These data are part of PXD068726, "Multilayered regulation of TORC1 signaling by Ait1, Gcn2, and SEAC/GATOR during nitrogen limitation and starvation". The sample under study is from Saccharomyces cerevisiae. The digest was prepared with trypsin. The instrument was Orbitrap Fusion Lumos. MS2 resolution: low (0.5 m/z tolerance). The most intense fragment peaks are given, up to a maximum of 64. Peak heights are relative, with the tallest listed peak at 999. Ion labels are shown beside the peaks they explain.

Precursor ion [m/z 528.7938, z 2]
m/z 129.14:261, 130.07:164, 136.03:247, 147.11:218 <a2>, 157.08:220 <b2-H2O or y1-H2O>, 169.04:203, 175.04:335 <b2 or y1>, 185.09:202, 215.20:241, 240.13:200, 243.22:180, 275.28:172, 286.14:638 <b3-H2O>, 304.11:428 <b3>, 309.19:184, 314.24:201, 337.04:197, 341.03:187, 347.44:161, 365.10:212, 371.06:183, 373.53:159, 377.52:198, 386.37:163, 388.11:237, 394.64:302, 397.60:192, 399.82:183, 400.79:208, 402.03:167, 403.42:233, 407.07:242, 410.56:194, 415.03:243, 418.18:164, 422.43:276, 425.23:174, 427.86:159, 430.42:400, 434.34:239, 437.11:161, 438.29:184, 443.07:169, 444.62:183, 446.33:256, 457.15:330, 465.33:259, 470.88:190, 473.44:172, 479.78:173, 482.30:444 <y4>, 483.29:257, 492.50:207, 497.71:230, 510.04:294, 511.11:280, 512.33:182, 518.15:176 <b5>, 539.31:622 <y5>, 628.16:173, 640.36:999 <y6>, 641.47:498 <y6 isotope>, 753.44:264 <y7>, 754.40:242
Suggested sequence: SSEITGPPLR
Posterior probability: 98%
Mods: none
Chemical formula: C45H77N13O16
Precursor error: +11.3 ppm
Organism: Saccharomyces cerevisiae
Observed mass: 1055.573 Da